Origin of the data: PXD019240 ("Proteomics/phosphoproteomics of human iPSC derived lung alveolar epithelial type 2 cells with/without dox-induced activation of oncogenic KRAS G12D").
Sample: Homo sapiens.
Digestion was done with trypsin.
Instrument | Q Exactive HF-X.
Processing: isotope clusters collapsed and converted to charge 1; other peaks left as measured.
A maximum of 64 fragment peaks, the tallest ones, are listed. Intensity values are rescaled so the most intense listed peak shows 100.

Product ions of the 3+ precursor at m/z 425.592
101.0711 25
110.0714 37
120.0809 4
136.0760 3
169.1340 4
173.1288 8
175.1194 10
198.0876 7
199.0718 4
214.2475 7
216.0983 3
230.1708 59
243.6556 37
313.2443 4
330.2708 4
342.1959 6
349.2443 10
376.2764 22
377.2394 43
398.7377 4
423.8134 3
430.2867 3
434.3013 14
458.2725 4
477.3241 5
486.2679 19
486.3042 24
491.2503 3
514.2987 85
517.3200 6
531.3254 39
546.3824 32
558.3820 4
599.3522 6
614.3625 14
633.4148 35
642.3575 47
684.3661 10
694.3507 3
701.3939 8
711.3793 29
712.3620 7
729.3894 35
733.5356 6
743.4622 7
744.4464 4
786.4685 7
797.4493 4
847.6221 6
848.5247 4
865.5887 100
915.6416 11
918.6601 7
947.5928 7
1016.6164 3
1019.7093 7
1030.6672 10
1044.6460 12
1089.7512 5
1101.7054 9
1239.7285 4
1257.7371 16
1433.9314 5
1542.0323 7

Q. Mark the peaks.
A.
b2: 514.2987
whole tag: 230.1708
b3: 642.3575
b1: 377.2394
imm H: 110.0714
y4: 633.4148
b4: 729.3894
y3: 546.3824
b4-H2O: 711.3793
imm Q: 101.0711
a2: 486.3042
y1: 376.2764
a3: 614.3625
a1: 349.2443
a4: 701.3939
b4-NH3: 712.3620
y5-H2O: 743.4622
internal-QS-H2O: 198.0876
y5-NH3: 744.4464
imm F: 120.0809
internal-QS: 216.0983

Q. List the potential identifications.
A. (tmt)-FHQSIGK(tmt), 95%

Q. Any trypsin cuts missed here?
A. No, none.

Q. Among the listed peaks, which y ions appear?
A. y1, y3 and y4.